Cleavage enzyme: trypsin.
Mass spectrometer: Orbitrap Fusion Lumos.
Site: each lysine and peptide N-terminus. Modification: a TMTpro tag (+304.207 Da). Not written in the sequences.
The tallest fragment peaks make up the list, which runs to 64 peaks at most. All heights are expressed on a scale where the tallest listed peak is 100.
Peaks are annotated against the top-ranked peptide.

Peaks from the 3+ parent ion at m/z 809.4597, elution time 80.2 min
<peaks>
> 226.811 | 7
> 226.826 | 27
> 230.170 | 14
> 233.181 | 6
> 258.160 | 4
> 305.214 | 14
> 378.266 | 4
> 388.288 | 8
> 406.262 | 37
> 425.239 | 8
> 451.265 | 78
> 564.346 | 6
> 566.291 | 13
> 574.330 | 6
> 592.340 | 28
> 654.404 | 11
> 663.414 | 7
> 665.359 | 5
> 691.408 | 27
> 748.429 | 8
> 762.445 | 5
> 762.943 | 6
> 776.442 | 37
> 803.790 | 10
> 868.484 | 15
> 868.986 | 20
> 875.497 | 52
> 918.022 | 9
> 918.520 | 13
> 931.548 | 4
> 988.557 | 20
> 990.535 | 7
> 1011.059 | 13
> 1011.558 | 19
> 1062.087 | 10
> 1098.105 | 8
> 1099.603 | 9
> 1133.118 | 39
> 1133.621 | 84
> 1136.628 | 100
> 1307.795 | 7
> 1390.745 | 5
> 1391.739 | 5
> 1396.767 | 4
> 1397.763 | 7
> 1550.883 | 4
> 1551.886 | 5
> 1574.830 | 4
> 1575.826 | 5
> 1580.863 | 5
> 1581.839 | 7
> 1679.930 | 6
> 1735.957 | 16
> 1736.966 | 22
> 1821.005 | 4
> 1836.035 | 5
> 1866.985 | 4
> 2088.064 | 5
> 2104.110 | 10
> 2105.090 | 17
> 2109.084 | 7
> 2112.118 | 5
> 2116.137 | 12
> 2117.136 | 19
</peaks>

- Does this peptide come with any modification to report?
  The answer is no.

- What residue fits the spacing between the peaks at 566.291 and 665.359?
  Delta = 99.068; match: valine (V) (residue mass 99.068).

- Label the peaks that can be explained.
  451.27: y_3 +YLR, 566.29: y_4 +D, 665.36: y_5 +V, 875.50: y_7 +PL, 1307.80: y_8 +K, 654.40: y_8++, 1550.88: y_10 +NE, 1735.96: y_13 +GGA, 868.48: y_13++, 918.02: y_14++ +V, 1011.06: y_15++ +W, 406.26: b_1 +T, 592.34: b_2 +W, 691.41: b_3 +V, 748.43: b_4 +G, 990.54: b_7 +GAN, 1551.89: b_9 +EK, 776.44: b_9++, 988.56: b_13++, 574.33: b_2-H2O, 378.27: a_1, 564.35: a_2, 663.41: a_3, 803.79: parent-NH3+++, 425.24: PLVD internal, 305.21: intact tag, 868.99: y_13++ isotope, 918.52: y_14++ isotope, 1011.56: y_15++ isotope, 1736.97: y_13 isotope

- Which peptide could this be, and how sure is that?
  {"TWVGGANEKPLVDYLR": "99%"}

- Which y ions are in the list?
  y3, y4, y5, y7, y8, y10, y13, y14 and y15.